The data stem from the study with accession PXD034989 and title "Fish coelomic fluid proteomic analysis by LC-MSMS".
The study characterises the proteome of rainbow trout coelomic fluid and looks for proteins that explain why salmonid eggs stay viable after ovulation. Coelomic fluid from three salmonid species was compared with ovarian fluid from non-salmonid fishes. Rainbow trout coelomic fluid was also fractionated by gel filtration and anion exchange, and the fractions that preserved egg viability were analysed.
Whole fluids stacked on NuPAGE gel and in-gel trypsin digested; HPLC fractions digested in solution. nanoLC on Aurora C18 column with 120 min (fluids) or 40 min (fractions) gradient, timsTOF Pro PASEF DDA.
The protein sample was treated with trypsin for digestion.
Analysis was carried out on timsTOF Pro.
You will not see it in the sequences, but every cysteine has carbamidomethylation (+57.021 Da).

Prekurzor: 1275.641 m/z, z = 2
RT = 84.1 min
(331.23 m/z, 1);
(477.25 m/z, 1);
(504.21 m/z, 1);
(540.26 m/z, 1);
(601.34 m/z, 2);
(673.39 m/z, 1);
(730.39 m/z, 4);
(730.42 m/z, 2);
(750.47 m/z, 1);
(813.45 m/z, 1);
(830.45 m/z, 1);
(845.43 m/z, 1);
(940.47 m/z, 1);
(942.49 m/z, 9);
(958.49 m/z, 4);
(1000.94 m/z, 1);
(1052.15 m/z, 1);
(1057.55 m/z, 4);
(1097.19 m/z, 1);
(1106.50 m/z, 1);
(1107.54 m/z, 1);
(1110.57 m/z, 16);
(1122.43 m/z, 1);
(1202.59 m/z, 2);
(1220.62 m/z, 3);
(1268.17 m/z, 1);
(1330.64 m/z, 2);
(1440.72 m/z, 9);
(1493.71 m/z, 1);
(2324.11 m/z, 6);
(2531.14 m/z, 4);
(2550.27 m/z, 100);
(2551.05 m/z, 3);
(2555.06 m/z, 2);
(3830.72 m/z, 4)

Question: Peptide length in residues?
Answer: A total of 23 residues.

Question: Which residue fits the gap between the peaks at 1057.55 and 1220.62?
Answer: The separation is 163.07, consistent with tyrosine (Y) at residue mass 163.06.

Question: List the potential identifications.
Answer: LLTLCEVEVYGYPAPDGENVALK
Estimated confidence: 99%

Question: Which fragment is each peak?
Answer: y3 331.23 | internal-TLCE 504.21 | b5 601.34 | y6 673.39 | b6 730.39 | y7 730.42 | y8 845.43 | b8-H2O 940.47 | y9 942.49 | b8 958.49 | b9 1057.55 | y11 1110.57 | b10 1220.62 | y13 1330.64 | b12 1440.72 | y14 1493.71 | y21 2324.11 | precursor 2550.27

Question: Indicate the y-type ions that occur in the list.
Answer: y3, y6, y7, y8, y9, y11, y13, y14 and y21.

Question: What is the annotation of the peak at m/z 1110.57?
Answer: The peak at m/z 1110.57 is assigned to y11, which represents the last 11 residues (PAPDGENVALK), charge 1+.

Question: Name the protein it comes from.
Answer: Uncharacterized protein LOC109060512 (LOC109060512, A0A9Q9X6P3, Cyprinus carpio), residues 172 to 194; the same sequence is also encoded elsewhere (other genes: 15).